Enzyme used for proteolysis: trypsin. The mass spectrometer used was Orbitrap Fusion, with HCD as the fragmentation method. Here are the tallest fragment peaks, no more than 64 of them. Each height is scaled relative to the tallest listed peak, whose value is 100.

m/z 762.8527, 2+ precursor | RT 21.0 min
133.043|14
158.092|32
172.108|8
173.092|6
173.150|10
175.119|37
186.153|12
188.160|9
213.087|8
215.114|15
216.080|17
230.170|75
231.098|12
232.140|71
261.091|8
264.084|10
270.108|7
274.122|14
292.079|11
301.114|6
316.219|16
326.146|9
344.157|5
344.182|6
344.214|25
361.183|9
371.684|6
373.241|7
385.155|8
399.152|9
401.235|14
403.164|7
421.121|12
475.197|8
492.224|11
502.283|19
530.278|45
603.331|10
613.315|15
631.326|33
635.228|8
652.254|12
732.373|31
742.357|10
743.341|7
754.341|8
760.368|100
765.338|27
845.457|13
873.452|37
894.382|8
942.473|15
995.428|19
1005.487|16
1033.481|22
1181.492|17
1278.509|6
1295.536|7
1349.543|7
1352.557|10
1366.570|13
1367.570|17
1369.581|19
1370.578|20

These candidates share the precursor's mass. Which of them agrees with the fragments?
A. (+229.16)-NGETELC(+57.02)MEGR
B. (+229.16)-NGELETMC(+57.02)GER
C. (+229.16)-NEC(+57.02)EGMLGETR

A = (+229.16)-NGETELC(+57.02)MEGR. Tally of matched b and y ions: 16 for A, 9 for B and 3 for C.

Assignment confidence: high
Explained peaks: Imm-C(cam) 133.043, y1-NH3 158.092, y1 175.119, internal-ET-H2O 213.087, y2-NH3 215.114, intact tag 230.170, internal-ET 231.098, y2 232.140, internal-ME 261.091, internal-C(+57.02)M-CO 264.084, internal-LC(+57.02) 274.122, internal-C(+57.02)M 292.079, a1 316.219, y3-NH3 344.157, internal-TEL 344.182, b1 344.214, y3 361.183, a2 373.241, internal-ELC(+57.02)-H2O 385.155, b2 401.235, internal-ELC(+57.02) 403.164, internal-C(+57.02)ME 421.121, y4-NH3 475.197, y4 492.224, a3 502.283, b3 530.278, a4 603.331, b4-H2O 613.315, b4 631.326, y5-NH3 635.228, y5 652.254, a5 732.373, b5-H2O 742.357, b5-NH3 743.341, precursor-NH3++ 754.341, b5 760.368, y6 765.338, a6 845.457, b6 873.452, y7 894.382, y8 995.428, a7 1005.487, b7 1033.481, y10 1181.492